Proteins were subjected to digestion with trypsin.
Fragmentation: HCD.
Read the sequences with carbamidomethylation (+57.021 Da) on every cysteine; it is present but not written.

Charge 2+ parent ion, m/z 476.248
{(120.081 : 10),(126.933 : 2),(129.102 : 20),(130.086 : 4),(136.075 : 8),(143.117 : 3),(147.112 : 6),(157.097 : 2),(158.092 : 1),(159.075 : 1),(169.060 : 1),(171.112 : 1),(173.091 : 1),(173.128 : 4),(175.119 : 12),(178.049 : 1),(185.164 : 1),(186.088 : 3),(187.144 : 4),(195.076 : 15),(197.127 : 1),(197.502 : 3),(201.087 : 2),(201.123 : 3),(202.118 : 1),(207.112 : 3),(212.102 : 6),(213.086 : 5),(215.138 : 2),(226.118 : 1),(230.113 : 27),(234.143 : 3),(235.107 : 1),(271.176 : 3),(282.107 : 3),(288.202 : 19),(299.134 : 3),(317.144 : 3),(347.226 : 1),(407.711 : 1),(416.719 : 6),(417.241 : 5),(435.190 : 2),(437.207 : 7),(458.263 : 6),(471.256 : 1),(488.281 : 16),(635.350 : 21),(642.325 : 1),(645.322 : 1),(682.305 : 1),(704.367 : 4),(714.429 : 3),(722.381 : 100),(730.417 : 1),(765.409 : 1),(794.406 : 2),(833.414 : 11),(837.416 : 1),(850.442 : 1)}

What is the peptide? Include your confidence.
TQSFAELR (prob. 99%)

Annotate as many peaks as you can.
722.381 is y(6) | 230.113 is b(2) | 635.350 is y(5) | 288.202 is y(2) | 488.281 is y(4) | 175.119 is y(1) | 833.414 is y(7)-NH3 | 120.081 is imm F | 416.719 is y(7)-H2O^2 | 212.102 is b(2)-H2O | 213.086 is b(2)-NH3 | 417.241 is y(3) | 704.367 is y(6)-H2O | 317.144 is b(3) | 271.176 is y(2)-NH3 | 299.134 is b(3)-H2O | 207.112 is int(SF-CO) | 201.087 is int(AE) | 202.118 is a(2) | 158.092 is y(1)-NH3 | 471.256 is y(4)-NH3 | 850.442 is y(7) | 173.091 is int(AE-CO) | 235.107 is int(SF)

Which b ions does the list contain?
b2 and b3.

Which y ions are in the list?
y1, y2, y3, y4, y5, y6 and y7.